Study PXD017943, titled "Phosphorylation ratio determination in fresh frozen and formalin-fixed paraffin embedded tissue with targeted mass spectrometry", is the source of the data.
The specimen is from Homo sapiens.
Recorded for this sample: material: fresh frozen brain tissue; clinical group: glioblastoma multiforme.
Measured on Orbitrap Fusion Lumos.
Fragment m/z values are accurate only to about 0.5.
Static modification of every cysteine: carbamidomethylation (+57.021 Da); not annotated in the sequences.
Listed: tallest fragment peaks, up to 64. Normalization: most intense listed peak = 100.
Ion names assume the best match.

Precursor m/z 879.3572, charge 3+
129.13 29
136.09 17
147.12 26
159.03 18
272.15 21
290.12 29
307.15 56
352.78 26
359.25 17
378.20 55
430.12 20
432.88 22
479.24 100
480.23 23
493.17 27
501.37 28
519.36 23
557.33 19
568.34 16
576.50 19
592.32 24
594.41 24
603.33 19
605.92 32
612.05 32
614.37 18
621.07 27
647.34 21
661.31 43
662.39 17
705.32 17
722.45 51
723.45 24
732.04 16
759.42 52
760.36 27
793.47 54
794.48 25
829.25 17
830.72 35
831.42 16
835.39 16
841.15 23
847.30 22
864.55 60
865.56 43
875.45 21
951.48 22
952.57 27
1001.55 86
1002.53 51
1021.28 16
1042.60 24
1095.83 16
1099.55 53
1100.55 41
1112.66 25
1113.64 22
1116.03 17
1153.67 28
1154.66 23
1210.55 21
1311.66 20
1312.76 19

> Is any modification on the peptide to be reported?
Yes, the peptide bears phosphorylation on S17 and phosphorylation on S20.

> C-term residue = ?
Lysine [K].

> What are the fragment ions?
147.12 y1 +K; 307.15 y2 +C; 378.20 y3 +A; 479.24 y4 +T; 592.32 y5 +L; 759.42 y6 +S(ph); 493.17 b5; 594.41 b6 +T; 722.45 b7 +Q; 793.47 b8 +A; 864.55 b9 +A; 432.88 b9 2+; 951.48 b10 +S; 1153.67 b12 +SD; 621.07 b13 2+ +S; 1311.66 b14 +A; 129.13 y1-H2O; 290.12 y2-NH3; 661.31 y6-H3PO4; 875.45 y8-H3PO4; 1042.60 y9-H3PO4; 1099.55 y10-H3PO4; 614.37 y11-H3PO4 2+; 705.32 b7-NH3; 568.34 b12-H2O 2+; 612.05 b13-H2O 2+; 647.34 b14-H2O 2+; 841.15 b18-H3PO4 2+; 136.09 imm. Y; 480.23 y4 isotope; 662.39 y6-H3PO4 isotope; 723.45 b7 isotope; 760.36 y6 isotope; 794.48 b8 isotope; 865.56 b9 isotope; 1100.55 y10-H3PO4 isotope; 1154.66 b12 isotope; 1312.76 b14 isotope

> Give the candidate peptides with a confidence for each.
KGGSYTQAASSDSAQGS(ph)DVS(ph)LTACK (95%)